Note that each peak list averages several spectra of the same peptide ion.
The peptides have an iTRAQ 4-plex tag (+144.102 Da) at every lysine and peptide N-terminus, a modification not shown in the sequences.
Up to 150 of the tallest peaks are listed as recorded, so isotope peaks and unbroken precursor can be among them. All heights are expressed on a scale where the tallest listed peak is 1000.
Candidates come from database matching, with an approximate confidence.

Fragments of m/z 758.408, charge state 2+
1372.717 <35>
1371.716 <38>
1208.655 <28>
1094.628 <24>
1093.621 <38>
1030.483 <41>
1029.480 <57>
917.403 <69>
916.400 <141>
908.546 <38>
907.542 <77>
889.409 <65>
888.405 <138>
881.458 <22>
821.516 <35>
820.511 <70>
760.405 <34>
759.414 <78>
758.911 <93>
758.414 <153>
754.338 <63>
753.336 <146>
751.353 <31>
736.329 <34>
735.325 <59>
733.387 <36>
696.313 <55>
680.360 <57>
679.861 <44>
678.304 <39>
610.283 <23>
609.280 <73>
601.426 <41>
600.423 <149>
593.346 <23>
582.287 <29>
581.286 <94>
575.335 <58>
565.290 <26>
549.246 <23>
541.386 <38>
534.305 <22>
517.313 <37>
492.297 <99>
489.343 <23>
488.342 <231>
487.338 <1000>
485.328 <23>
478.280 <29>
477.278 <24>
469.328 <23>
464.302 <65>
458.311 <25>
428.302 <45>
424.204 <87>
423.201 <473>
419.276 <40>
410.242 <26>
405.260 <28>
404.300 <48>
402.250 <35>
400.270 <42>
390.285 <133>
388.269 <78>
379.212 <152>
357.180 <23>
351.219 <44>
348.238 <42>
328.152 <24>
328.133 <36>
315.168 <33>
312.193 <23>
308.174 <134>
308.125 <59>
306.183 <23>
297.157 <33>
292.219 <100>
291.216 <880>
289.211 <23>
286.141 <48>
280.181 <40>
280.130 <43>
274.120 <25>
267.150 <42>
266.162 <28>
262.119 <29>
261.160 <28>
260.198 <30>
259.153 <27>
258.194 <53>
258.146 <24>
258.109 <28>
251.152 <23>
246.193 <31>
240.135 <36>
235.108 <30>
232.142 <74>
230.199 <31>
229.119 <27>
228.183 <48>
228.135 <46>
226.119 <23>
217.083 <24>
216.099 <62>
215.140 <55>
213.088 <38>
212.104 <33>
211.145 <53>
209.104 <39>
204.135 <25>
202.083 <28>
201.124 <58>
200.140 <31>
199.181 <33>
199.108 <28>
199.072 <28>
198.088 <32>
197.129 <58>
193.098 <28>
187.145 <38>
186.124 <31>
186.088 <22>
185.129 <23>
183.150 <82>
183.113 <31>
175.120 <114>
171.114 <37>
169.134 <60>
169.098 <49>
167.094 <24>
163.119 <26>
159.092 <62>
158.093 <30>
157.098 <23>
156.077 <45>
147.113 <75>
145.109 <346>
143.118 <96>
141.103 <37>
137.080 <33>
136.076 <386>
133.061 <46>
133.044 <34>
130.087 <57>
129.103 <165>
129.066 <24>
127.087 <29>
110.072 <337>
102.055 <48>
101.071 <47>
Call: YDWSGYLPVK
Est. probability: 99%
Other possibilities: none found
Modifications: only the fixed ones
Theoretical neutral mass: 1514.8013 Da
Intensity explained: 59%
Bond coverage: 9 of 9
Order not shown by the fragments: none
Interpreted peaks: 136.076 = imm. Y, 137.080 = imm. Y iso1, 145.109 = intact tag, 159.092 = imm. W, 169.134 = internal PV-CO, 183.150 = internal LP-CO, 197.129 = internal PV, 211.145 = internal LP, 274.120 = internal WS, 280.181 = a1+, 291.216 = y1+, 292.219 = y1+ iso1, 308.125 = internal SGY, 308.174 = b1+, 390.285 = y2+, 423.201 = b2+, 424.204 = b2+ iso1, 469.328 = y3-H2O+, 487.338 = y3+, 488.342 = y3+ iso1, 489.343 = y3+ iso2, 581.286 = a3+, 582.287 = a3+ iso1, 600.423 = y4+, 601.426 = y4+ iso1, 609.280 = b3+, 610.283 = b3+ iso1, 678.304 = b4-H2O+, 696.313 = b4+, 735.325 = b5-H2O+, 736.329 = b5-H2O+ iso1, 753.336 = b5+, 754.338 = b5+ iso1, 758.414 = p++, 758.911 = p++ iso1, 759.414 = p++ iso2, 820.511 = y6+, 821.516 = y6+ iso1, 888.405 = a6+, 889.409 = a6+ iso1, 907.542 = y7+, 908.546 = y7+ iso1, 916.400 = b6+, 917.403 = b6+ iso1, 1029.480 = b7+, 1030.483 = b7+ iso1, 1093.621 = y8+, 1094.628 = y8+ iso1, 1208.655 = y9+

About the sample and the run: Source species: Plasmodium falciparum. Fragmented by HCD.